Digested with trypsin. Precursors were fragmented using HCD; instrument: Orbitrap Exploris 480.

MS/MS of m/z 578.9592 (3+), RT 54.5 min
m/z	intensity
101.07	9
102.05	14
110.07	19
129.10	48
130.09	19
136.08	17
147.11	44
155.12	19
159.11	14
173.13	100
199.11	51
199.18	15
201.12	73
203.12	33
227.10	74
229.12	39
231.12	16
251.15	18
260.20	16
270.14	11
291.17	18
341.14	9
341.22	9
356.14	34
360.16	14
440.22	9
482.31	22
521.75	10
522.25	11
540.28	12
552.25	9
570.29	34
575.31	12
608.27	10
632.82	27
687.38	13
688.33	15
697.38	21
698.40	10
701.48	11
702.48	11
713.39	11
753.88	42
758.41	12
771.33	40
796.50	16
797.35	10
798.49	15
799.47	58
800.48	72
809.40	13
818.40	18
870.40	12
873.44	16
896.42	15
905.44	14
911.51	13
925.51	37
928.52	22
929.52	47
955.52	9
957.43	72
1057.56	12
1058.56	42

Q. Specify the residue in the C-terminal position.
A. Lysine, i.e. K.

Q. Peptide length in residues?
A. 16 residues.

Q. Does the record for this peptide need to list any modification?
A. Yes, the following: deamidation on N5.

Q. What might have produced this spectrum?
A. VELEN[Deamidated]GHEITAHISGK
ID confidence: very strong
Alternative assignments: -

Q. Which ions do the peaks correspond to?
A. 102.05 = E immonium, 110.07 = H immonium, 129.10 = y1-H2O, 130.09 = y1-NH3, 147.11 = y1, 201.12 = a2, 229.12 = b2, 291.17 = y3, 575.31 = y11²⁺, 632.82 = y12²⁺, 688.33 = y13-H2O²⁺, 713.39 = y7, 753.88 = y14²⁺, 809.40 = y15-H2O²⁺, 818.40 = y15²⁺, 955.52 = y9

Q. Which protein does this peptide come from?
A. Translation initiation factor IF-1 (infA, Q8A498, Bacteroides thetaiotaomicron), residues 24 to 39 (not unique: other genes encoding it, 1).

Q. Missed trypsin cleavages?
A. None.

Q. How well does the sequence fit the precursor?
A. Expected m/z 578.9601; deviation -1.5 ppm.

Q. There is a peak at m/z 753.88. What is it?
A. The ion y14²⁺ gives the peak at m/z 753.88; it corresponds to the last 14 residues (LENGHEITAHISGK), charge 2+.